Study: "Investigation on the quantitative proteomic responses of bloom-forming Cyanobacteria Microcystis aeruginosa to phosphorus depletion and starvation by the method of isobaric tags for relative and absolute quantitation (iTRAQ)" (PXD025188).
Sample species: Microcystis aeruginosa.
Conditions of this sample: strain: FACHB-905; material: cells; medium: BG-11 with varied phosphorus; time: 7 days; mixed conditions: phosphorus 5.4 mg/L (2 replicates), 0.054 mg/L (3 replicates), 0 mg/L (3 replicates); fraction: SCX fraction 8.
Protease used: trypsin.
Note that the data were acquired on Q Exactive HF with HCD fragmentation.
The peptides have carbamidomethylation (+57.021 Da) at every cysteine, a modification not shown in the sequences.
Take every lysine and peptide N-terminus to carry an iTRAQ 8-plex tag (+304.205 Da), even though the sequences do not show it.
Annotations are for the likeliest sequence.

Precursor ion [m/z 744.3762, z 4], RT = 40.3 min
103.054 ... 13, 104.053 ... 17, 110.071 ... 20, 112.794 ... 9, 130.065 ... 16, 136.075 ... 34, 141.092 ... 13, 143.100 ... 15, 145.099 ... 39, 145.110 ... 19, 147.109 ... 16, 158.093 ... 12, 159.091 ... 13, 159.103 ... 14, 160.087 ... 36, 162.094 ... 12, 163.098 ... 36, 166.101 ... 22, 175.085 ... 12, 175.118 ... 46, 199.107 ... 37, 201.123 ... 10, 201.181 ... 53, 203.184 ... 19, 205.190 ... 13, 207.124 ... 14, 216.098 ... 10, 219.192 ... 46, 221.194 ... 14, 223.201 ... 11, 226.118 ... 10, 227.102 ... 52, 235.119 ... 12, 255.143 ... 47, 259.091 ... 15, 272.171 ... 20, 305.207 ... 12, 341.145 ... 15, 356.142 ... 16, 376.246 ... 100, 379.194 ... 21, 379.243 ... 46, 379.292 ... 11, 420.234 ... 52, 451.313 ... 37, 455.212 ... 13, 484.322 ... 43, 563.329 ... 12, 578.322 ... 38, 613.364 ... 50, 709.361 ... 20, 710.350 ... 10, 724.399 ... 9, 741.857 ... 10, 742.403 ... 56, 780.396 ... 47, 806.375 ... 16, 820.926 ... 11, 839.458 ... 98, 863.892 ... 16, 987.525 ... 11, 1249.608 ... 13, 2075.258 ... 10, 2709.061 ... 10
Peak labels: 175.118 y1 +R, 272.171 y2 +P, 484.322 y4 +VL, 613.364 y5 +E, 742.403 y6 +E, 839.458 y7 +P, 420.234 y7++, 376.246 b1 +A, 578.322 b2 +W(ox), 709.361 b3 +M, 780.396 b4 +A, 741.857 b10++, 806.375 b11++ +E, 158.093 y1-NH3, 255.143 y2-NH3, 724.399 y6-H2O, 199.107 internal-PE-CO, 207.124 internal-PH-CO, 226.118 internal-PQ, 227.102 internal-PE, 235.119 internal-PH, 259.091 internal-EE, 341.145 internal-PQD, 356.142 internal-PEE, 455.212 internal-PEEV, 104.053 imm M, 110.071 imm H, 159.091 imm W
First choice: AW(ox)MAPQDQPHENFIFPEEVLPR at M+3 - leaning, 65% or AWM(ox)APQDQPHENFIFPEEVLPR at M+3 - doubtful, 25% or AWM(ox)APQDQPHEN(deam)FIFPEEVLPR at M+2 - doubtful, 10%
Source protein: Photosystem II D2 protein (psbD1, B0JR69)
Position in protein: 326-347
Neutral mass: 2973.476 Da (M+3 peak)